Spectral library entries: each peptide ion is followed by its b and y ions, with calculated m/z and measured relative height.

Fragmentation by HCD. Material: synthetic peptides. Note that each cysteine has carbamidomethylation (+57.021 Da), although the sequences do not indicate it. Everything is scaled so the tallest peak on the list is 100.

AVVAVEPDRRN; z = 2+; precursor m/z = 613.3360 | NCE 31
[133.061]=21.0 "y1"
[171.113]=41.0 "b2"
[270.181]=62.0 "b3"
[329.175]=57.0 "y5++"
[341.218]=57.0 "b4"
[440.287]=28.0 "b5"
[443.230]=15.0 "y7++"
[445.263]=100.0 "y3"
[528.283]=32.0 "y9++"
[547.309]=45.0 "b10++"
[569.329]=34.0 "b6"
[657.343]=22.0 "y5"
[781.409]=25.0 "b8"

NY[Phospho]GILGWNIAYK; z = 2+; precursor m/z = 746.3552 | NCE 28
[147.113]=12.0 "y1"
[310.176]=18.0 "y2"
[358.080]=61.0 "b2"
[381.213]=21.0 "y3"
[415.101]=70.0 "b3"
[494.297]=8.0 "y4"
[528.185]=49.0 "b4"
[539.308]=1.0 "y9++"
[608.340]=23.0 "y5"
[641.269]=14.0 "b5"
[698.291]=2.0 "b6"
[794.420]=14.0 "y6"
[851.441]=100.0 "y7"
[884.370]=1.0 "b7"
[964.525]=85.0 "y8"
[998.413]=4.0 "b8"
[1077.609]=8.0 "y9"
[1111.497]=4.0 "b9"
[1134.631]=44.0 "y10"
[1182.534]=2.0 "b10"
[1377.660]=2.0 "y11"

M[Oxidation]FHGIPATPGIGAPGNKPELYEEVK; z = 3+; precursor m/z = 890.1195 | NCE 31
[147.113]=23.0 "y1"
[246.181]=30.0 "y2"
[295.111]=3.0 "b2"
[350.168]=10.0 "b6++"
[375.224]=10.0 "y3"
[432.170]=24.0 "b3"
[436.210]=6.0 "b8++"
[489.191]=44.0 "b4"
[503.758]=2.0 "y8++"
[504.266]=12.0 "y4"
[513.247]=9.0 "b10++"
[567.806]=4.0 "y9++"
[569.789]=2.0 "b11++"
[598.300]=11.0 "b12++"
[602.276]=100.0 "b5"
[624.827]=2.0 "y10++"
[653.338]=3.0 "y11++"
[667.330]=9.0 "y5"
[699.328]=2.0 "b6"
[701.864]=56.0 "y12++"
[737.383]=10.0 "y13++"
[765.894]=11.0 "y14++"
[770.365]=16.0 "b7"
[780.414]=8.0 "y6"
[822.436]=7.0 "y15++"
[871.413]=37.0 "b8"
[899.473]=50.0 "y17++"
[909.456]=4.0 "y7"
[949.997]=6.0 "y18++"
[1001.514]=3.0 "b20++"
[1006.509]=65.0 "y8"
[1025.487]=28.0 "b10"
[1034.042]=36.0 "y20++"
[1090.583]=3.0 "y21++"
[1119.094]=3.0 "y22++"
[1134.604]=8.0 "y9"
[1138.571]=5.0 "b11"
[1195.593]=6.0 "b12"
[1212.089]=3.0 "b23++"
[1248.647]=5.0 "y10"
[1266.630]=16.0 "b13"
[1402.721]=60.0 "y12"
[1473.758]=6.0 "y13"
[1530.780]=16.0 "y14"
[1700.885]=2.0 "y16"
[1797.938]=5.0 "y17"

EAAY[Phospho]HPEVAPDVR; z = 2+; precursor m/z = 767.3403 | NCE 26
[175.119]=5.0 "y1"
[274.187]=100.0 "y2"
[441.738]=1.0 "y8++"
[486.267]=13.0 "y4"
[510.267]=11.0 "y9++"
[515.154]=4.0 "b4"
[557.304]=12.0 "y5"
[631.782]=7.0 "y10++"
[652.213]=26.0 "b5"
[656.373]=4.0 "y6"
[667.300]=12.0 "y11++"
[702.819]=7.0 "y12++"
[785.415]=2.0 "y7"
[882.468]=57.0 "y8"
[977.376]=6.0 "b8"
[1019.527]=6.0 "y9"
[1048.414]=11.0 "b9"
[1260.493]=37.0 "b11"

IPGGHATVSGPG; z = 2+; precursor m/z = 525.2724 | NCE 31
[173.092]=100.0 "y2"
[211.144]=3.0 "b2"
[230.114]=17.0 "y3"
[317.146]=5.0 "y4"
[416.214]=3.0 "y5"
[420.204]=2.0 "y10++"
[439.230]=2.0 "b10++"
[462.246]=2.0 "b5"
[468.730]=18.0 "y11++"
[487.756]=3.0 "b11++"
[517.262]=2.0 "y6"
[533.283]=3.0 "b6"
[634.331]=5.0 "b7"
[733.399]=8.0 "b8"
[820.431]=8.0 "b9"
[839.401]=3.0 "y10"
[877.453]=20.0 "b10"
[936.453]=4.0 "y11"

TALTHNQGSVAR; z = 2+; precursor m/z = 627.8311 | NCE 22
[173.092]=15.0 "b2"
[175.119]=11.0 "y1"
[246.156]=9.0 "y2"
[286.176]=15.0 "b3"
[387.224]=17.0 "b4"
[432.257]=5.0 "y4"
[434.723]=52.0 "y8++"
[485.247]=92.0 "y9++"
[489.278]=17.0 "y5"
[524.283]=26.0 "b5"
[541.789]=100.0 "y10++"
[577.307]=16.0 "y11++"
[617.337]=13.0 "y6"
[638.326]=18.0 "b6"
[731.379]=57.0 "y7"
[766.384]=12.0 "b7"
[868.438]=46.0 "y8"
[969.486]=38.0 "y9"
[1080.543]=14.0 "b11"